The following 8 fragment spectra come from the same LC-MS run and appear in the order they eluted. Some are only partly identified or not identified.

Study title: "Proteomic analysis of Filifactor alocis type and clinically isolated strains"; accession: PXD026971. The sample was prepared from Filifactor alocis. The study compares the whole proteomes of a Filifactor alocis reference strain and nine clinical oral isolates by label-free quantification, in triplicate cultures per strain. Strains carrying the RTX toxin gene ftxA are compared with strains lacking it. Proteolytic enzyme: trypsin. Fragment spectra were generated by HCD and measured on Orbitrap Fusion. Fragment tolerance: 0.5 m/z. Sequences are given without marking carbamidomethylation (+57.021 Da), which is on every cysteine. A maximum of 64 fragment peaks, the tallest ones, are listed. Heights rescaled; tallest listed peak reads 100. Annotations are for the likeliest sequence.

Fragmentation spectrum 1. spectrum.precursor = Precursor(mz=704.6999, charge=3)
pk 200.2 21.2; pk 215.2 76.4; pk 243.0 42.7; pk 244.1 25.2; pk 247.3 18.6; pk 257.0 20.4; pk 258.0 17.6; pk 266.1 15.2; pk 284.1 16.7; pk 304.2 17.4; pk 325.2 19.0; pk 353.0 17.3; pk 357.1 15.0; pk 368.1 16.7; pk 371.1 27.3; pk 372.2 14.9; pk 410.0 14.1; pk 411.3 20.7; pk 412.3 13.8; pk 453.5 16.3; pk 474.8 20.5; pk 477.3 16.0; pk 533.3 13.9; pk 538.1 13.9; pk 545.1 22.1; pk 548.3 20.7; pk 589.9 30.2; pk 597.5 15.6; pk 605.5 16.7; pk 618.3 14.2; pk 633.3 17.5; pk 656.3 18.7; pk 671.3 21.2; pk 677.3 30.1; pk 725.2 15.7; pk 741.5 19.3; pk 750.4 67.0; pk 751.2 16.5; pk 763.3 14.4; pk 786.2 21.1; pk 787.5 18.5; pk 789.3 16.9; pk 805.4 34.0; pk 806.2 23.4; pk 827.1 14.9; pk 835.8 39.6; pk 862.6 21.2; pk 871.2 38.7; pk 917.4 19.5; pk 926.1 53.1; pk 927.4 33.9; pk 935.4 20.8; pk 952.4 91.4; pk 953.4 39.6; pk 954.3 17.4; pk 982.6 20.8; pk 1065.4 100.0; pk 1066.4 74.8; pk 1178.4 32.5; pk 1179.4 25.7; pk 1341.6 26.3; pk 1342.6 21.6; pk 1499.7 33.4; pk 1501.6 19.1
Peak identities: 284.1: y2, 548.3: y4, 677.3: y5, 805.4: y6, 952.4: y7, 1065.4: y8, 533.3: y8++, 1178.4: y9, 589.9: y9++, 1341.6: y10, 671.3: y10++, 1499.7: y12, 750.4: y12++, 835.8: y14++, 871.2: y15++, 243.0: b2, 371.1: b3, 266.1: y2-H2O, 741.5: y12-H2O++, 926.1: y16-H2O++, 353.0: b3-H2O, 215.2: a2, 935.4: y16++ or y7-NH3, 953.4: y7 iso1, 1066.4: y8 iso1, 1179.4: y9 iso1, 1342.6: y10 iso1
Assignment: LEQAGIGTYILFQETYHK with an M+1 precursor (secure, 99%)
Organism: Filifactor alocis
Residues the ladder does not order: L1-E2, G5-I6, G7-T8, T15-Y16, H17-K18

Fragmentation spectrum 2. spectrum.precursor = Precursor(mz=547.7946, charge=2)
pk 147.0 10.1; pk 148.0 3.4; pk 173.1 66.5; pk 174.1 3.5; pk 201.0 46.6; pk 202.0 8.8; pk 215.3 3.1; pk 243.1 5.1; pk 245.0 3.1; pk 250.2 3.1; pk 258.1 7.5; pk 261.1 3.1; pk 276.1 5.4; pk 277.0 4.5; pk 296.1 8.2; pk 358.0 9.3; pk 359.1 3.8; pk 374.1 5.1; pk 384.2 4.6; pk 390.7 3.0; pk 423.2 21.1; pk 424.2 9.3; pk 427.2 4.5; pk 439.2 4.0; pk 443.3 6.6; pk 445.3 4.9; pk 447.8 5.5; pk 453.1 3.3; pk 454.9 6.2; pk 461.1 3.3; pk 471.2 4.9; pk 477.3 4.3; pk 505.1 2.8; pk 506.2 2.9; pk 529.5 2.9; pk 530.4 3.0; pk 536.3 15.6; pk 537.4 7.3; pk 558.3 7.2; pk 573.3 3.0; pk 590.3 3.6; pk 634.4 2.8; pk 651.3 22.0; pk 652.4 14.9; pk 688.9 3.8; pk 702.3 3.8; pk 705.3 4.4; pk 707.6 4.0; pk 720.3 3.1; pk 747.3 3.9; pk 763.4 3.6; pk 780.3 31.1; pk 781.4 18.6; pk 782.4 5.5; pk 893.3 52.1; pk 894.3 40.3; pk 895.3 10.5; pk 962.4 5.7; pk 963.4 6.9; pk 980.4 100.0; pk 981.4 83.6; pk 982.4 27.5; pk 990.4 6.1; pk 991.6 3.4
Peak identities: 147.0: y1, 276.1: y2, 423.2: y3, 536.3: y4, 651.3: y5, 780.3: y6, 893.3: y7, 980.4: y8, 201.0: b2, 443.3: b4, 558.3: b5, 258.1: y2-H2O, 962.4: y8-H2O, 963.4: y8-NH3, 296.1: b3-H2O, 173.1: a2, 537.4: y4 iso1, 781.4: y6 iso1
Assignment: ISLEDLFEK with an M+1 precursor (secure, 99%)
Organism: Filifactor alocis
Residues the ladder does not order: none

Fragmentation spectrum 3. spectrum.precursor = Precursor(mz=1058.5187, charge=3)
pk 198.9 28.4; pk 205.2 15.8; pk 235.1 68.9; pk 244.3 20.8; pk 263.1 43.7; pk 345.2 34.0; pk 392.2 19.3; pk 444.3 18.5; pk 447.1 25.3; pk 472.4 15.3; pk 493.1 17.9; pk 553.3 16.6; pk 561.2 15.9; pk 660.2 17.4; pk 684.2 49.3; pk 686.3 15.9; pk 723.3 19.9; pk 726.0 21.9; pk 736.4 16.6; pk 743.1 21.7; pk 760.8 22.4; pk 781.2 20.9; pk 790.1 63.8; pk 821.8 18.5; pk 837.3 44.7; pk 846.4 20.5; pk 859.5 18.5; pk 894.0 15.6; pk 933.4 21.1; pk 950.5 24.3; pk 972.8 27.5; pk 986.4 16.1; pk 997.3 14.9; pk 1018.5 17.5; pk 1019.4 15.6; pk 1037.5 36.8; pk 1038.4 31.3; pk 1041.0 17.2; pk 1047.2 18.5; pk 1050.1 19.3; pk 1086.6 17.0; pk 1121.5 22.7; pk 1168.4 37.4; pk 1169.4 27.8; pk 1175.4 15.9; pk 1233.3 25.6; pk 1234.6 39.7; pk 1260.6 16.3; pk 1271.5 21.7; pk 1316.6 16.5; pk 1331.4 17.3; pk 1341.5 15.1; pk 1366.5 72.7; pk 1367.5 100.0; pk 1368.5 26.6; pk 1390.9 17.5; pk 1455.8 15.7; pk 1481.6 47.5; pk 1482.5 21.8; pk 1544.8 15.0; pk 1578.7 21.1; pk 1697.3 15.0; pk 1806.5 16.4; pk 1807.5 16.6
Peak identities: 447.1: y4, 837.3: y7, 950.5: y8, 1037.5: y9, 1366.5: y12, 684.2: y12++, 1481.6: y13, 1455.8: y25++, 263.1: b2, 392.2: b3, 493.1: b4, 1121.5: b9, 561.2: b9++, 1234.6: b10, 1578.7: b13, 790.1: b13++, 846.4: b14++, 933.4: y8-NH3, 235.1: a2, 723.3: y6 or b6, 1168.4: y10 or b20++, 1482.5: y13 iso1
Assignment: YVETTEIREITNEIDPTMSINYLGENK with an M+1 precursor (secure, 99%)
Organism: Filifactor alocis
Residues the ladder does not order: Y1-V2, T5-E9, T11-E13, P16-M18, N21-L23, G24-K27

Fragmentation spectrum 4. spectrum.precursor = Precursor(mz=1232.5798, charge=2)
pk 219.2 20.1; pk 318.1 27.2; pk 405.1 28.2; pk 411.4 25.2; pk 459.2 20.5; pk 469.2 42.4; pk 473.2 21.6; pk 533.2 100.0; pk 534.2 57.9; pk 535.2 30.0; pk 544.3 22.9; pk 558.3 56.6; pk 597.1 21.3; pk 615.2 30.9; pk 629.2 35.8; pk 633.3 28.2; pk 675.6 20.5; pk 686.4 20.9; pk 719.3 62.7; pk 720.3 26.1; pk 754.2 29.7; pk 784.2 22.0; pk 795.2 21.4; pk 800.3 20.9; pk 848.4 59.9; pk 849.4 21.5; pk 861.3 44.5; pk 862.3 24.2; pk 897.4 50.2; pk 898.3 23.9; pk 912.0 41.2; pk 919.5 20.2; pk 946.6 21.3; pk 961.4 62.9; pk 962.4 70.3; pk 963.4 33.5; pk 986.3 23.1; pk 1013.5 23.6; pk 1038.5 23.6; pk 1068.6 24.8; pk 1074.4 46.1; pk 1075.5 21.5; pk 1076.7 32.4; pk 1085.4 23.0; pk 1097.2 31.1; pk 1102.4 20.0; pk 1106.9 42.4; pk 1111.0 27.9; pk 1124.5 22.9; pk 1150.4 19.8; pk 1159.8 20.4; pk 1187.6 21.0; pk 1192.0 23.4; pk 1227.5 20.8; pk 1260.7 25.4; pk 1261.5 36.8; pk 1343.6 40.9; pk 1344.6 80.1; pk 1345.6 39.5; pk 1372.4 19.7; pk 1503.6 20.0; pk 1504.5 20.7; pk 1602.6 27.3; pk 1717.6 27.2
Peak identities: 533.2: y4, 719.3: y6, 848.4: y7, 961.4: y8, 1260.7: y10, 1503.6: y12, 1602.6: y13, 318.1: b3, 633.3: b6, 861.3: b8, 686.4: y11-H2O++, 615.2: b6-H2O, 219.2: a2, 1074.4: y9 or b10, 720.3: y6 iso1, 849.4: y7 iso1, 862.3: b8 iso1, 1504.5: y12 iso1
Assignment: VFAADEIDVNEWIIEGEPNM(ox)R with an M+1 precursor (secure, 98%)
Organism: Filifactor alocis
Residues the ladder does not order: V1-A3, A4-E6, I7-D8, N10-E11, W12-I13, G16-E17, P18-R21

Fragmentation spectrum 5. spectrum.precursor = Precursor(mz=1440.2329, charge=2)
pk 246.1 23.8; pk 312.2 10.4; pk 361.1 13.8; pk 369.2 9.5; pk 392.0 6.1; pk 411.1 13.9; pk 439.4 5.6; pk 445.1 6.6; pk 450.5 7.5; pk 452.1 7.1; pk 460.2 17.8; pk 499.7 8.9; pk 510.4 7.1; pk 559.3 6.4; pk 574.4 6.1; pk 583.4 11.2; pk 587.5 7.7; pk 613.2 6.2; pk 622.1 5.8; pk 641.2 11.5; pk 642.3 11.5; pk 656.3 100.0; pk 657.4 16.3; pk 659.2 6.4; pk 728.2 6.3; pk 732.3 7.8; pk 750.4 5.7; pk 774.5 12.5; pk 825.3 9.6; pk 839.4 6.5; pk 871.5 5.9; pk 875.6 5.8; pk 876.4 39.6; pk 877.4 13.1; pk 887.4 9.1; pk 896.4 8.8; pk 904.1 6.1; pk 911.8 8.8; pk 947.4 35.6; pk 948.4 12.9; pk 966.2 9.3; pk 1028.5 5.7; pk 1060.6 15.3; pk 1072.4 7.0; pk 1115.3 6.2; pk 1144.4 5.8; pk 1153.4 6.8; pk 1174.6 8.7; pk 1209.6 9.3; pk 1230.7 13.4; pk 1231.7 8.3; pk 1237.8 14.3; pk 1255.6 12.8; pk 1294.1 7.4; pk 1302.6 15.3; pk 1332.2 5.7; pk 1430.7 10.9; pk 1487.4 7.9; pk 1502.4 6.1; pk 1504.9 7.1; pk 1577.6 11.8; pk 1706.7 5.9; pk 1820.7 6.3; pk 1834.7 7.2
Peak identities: 246.1: y2, 361.1: y3, 460.2: y4, 559.3: y5, 656.3: y6, 876.4: y8, 947.4: y9, 1060.6: y10, 1230.7: y12, 1430.7: y14, 1577.6: y15, 825.3: y16++, 1834.7: y18, 1209.6: y24++, 1237.8: y25++, 1294.1: y26++, 659.2: b6, 774.5: b7, 1174.6: b11, 1302.6: b13, 1706.7: b17, 445.1: b4-H2O, 641.2: b6-H2O, 1028.5: b10-NH3, 657.4: y6 iso1, 877.4: y8 iso1, 948.4: y9 iso1
Assignment: EYIGPVDTGIQ(deam)GAM(ox)EAGILAGYPVVDVK (favoured, 65%) or EYIGPVDTGIQGAM(ox)EAGILAGYPVVDVK with an M+1 precursor (outside chance, 25%)
Either deamidation, or the instrument picked a heavier isotope.
Organism: Filifactor alocis

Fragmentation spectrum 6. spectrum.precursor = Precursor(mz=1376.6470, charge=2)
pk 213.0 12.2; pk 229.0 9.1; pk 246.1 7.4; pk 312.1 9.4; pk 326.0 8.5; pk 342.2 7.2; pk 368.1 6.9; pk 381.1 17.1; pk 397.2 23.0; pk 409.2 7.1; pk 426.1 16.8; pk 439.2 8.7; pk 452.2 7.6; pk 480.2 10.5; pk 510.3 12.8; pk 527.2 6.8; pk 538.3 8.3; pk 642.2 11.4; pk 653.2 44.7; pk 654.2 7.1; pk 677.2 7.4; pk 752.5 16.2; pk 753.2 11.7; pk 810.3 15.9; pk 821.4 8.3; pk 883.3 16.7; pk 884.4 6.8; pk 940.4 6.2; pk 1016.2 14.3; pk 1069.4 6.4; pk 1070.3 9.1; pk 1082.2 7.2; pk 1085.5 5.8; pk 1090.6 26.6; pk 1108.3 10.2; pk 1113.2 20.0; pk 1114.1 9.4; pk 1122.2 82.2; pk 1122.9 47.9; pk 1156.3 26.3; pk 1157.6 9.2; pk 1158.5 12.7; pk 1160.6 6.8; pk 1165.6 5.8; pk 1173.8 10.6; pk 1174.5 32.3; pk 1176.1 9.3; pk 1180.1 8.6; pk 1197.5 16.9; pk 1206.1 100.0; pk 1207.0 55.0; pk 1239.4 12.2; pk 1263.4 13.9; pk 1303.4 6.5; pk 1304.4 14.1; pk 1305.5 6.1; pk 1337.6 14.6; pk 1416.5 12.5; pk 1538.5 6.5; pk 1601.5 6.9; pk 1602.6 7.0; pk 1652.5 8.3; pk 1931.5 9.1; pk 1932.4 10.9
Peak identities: 246.1: y2, 409.2: y3, 538.3: y4, 653.2: y5, 752.5: y6, 883.3: y7, 1069.4: y8, 1156.3: y9, 1303.4: y10, 1416.5: y11, 1601.5: y13, 1931.5: y16, 1016.2: y17++, 1122.2: y19++, 1157.6: y20++, 1206.1: y21++, 229.0: b2, 342.2: b3, 439.2: b4, 510.3: b5, 821.4: b8, 654.2: y5 iso1, 884.4: y7 iso1, 1602.6: y13 iso1, 1932.4: y16 iso1
Assignment: IDIPAPDVNTN(deam)GQIM(ox)SWMVDEYVK (favoured, 75%) or IDIPAPDVN(deam)TNGQIM(ox)SWMVDEYVK (outside chance, 15%) or IDIPAPDVNTNGQ(deam)IM(ox)SWMVDEYVK (outside chance, 5%)
Same sequence; the site is what is uncertain.
Organism: Filifactor alocis

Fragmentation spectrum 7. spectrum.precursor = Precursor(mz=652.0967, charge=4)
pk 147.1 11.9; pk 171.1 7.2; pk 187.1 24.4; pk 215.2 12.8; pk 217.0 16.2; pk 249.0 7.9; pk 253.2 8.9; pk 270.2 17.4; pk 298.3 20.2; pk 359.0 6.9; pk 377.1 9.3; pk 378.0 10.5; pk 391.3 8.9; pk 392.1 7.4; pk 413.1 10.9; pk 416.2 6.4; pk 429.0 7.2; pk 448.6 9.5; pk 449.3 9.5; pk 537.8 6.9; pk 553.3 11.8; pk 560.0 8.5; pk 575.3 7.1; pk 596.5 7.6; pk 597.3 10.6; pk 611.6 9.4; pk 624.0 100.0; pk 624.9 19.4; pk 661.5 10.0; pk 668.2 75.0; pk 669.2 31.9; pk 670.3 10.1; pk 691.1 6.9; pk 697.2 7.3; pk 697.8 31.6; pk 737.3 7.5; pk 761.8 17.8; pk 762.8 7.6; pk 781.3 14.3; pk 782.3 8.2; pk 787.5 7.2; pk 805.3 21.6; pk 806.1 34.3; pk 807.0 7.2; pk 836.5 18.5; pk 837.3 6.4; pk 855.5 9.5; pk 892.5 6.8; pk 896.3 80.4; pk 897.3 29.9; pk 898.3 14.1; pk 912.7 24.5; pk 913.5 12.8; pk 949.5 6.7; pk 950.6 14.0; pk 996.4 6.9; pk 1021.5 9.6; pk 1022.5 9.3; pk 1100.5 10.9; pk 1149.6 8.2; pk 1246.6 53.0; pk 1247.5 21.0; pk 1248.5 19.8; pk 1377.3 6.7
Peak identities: 147.1: y1, 737.3: y6, 836.5: y7, 949.5: y8, 1149.6: y10, 575.3: y10++, 1246.6: y11, 624.0: y11++, 416.2: y11+++, 697.8: y12++, 761.8: y13++, 805.3: y14++, 912.7: y16++, 270.2: b2, 553.3: b5, 668.2: b6, 781.3: b7, 391.3: b7++, 896.3: b8, 448.6: b8++, 597.3: b11-H2O++, 669.2: b6 iso1, 782.3: b7 iso1, 837.3: y7 iso1, 897.3: b8 iso1, 1247.5: y11 iso1
Assignment: IRPADDIDVSEFPEAIVDSLFKK with an M+1 precursor (secure, 99%)
Organism: Filifactor alocis
Residues the ladder does not order: I1-R2, P3-D5, E14-A15, D18-K22

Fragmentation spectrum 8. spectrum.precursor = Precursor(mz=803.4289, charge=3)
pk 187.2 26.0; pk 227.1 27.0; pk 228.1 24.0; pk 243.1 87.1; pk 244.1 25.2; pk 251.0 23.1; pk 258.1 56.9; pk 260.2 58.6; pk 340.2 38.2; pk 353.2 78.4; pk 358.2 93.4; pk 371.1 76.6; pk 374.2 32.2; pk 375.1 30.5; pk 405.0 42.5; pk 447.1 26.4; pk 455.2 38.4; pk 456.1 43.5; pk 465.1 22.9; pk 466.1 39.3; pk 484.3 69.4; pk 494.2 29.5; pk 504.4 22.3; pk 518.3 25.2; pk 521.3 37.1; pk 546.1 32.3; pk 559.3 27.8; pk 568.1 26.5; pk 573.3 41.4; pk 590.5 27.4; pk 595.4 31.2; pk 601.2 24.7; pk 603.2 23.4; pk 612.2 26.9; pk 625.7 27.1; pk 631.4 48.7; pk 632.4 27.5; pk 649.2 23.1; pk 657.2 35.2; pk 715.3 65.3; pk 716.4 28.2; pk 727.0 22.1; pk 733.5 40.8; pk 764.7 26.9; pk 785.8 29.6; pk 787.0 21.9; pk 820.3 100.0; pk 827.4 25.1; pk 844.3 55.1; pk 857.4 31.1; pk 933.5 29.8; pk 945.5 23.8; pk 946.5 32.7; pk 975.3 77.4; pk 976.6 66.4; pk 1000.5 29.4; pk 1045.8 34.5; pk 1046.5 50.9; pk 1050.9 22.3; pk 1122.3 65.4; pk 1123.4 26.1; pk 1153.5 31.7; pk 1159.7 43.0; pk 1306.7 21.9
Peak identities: 260.2: y2, 573.3: y5, 715.3: y7, 844.3: y8, 945.5: y9, 1046.5: y10, 1159.7: y11, 1306.7: y12, 1000.5: b11, 827.4: y8-NH3, 358.2: y7++ or y3-NH3, 716.4: y7 iso1
Assignment: SALQNASSVAATFLTTEAAVVDIK with an M+1 precursor (probable, 90%)
Organism: Filifactor alocis
Residues the ladder does not order: S1-A11, V20-D22, I23-K24